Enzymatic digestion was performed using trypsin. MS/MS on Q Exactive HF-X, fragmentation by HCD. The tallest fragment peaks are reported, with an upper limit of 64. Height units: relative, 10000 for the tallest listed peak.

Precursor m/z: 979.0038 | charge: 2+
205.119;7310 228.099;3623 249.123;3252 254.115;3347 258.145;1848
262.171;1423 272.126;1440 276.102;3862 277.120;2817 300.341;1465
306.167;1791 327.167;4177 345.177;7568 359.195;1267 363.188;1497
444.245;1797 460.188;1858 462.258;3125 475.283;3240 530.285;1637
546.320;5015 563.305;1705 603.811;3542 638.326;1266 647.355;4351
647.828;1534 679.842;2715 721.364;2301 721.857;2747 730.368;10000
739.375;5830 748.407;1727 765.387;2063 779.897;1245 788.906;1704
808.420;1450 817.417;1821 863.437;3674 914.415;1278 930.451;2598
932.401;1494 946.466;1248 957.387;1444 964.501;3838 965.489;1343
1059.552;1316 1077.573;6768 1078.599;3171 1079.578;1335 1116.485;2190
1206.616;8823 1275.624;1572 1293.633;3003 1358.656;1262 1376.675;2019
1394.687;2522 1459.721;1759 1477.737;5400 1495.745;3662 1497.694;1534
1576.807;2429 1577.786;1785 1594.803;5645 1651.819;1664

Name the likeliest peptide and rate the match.
K(+4)ENVATTDTLESTTVGTSV (99%)

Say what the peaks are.
1206.616 -> b11; 345.177 -> y4-H2O; 205.119 -> y2; 1077.573 -> b10; 739.375 -> b14-H2O++; 1594.803 -> b15; 1477.737 -> b14-H2O; 546.320 -> b5; 647.355 -> b6; 964.501 -> b9; 863.437 -> b8; 1495.745 -> b14; 603.811 -> b11++; 475.283 -> b4; 462.258 -> y5; 1293.633 -> b12; 1394.687 -> b13; 1576.807 -> b15-H2O; 1376.675 -> b13-H2O; 258.145 -> internal TVG; 817.417 -> b16-H2O++; 444.245 -> y5-H2O; 306.167 -> y3; 1577.786 -> b15-NH3; 748.407 -> b7; 563.305 -> y6; 788.906 -> b15-H2O++; 1651.819 -> b16; 530.285 -> b10-H2O++; 1275.624 -> b12-H2O; 363.188 -> y4; 262.171 -> b2; 1059.552 -> b10-H2O; 359.195 -> internal TTVG; 638.326 -> b12-H2O++; 946.466 -> b9-H2O

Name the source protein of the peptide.
Lysine--tRNA ligase (KARS1, Q15046), residues 579 to 597.

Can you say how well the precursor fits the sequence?
theoretical_mz=978.9991; error=+4.8 ppm.